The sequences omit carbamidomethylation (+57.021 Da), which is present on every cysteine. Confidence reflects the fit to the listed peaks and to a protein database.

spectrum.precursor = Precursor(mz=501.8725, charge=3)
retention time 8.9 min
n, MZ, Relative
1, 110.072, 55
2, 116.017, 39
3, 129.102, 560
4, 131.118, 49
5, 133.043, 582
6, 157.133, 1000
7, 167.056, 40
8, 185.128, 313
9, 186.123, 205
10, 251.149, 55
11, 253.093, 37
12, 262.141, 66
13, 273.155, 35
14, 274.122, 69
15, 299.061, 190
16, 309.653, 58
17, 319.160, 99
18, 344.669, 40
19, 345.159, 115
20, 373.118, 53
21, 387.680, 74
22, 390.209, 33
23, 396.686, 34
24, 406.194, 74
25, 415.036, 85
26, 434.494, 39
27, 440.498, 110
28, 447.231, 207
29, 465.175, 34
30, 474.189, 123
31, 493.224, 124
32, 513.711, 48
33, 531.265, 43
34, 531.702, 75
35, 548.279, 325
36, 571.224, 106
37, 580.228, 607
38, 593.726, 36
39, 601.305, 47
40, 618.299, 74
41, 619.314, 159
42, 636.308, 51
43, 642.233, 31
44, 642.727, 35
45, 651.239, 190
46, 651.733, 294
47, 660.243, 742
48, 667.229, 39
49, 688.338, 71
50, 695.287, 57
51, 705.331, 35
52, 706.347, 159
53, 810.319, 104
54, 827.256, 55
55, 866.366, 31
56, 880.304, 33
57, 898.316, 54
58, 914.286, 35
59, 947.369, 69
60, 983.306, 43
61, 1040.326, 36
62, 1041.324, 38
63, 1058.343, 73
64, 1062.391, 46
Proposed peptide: ALCPDHDSDSSGKD [confident, 99%]
Elemental formula: C58H90N18O27S
Calculated monoisotopic mass: 1502.5944 Da
Mass error: +0.9 ppm
Explained intensity: 64%
From protein: Zinc transporter ZIP6 (SLC39A6, Q13433)
Residues: 144-157
Precursor neutral mass: 1502.596 Da
Residues the ladder does not order: A1-L2, S8-D9, K13-D14
Matched peaks: 262.141 is y2; 319.160 is y3; 406.194 is y4; 493.224 is y5; 695.287 is y7; 810.319 is y8; 947.369 is y9; 474.189 is y9 2+; 1062.391 is y10; 531.702 is y10 2+; 580.228 is y11 2+; 660.243 is y12 2+; 440.498 is y12 3+; 185.128 is b2; 345.159 is b3; 571.224 is y11-H2O 2+; 651.239 is y12-H2O 2+; 651.733 is y12-NH3 2+; 157.133 is a2; 186.123 is internal-GK; 253.093 is internal-DH; 273.155 is internal-SGK; 274.122 is internal-LC; 373.118 is internal-CPD; 465.175 is internal-PDHD; 667.229 is internal-PDHDSD; 110.072 is immonium H; 133.043 is immonium C(cam)

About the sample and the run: The biological source of the sample is Homo sapiens. Conditions of this sample: strain: U2OS; treatment: untreated; time: 0 h; extract: His10-SUMO-2 conjugate purification (denaturing). Fragmentation used: HCD.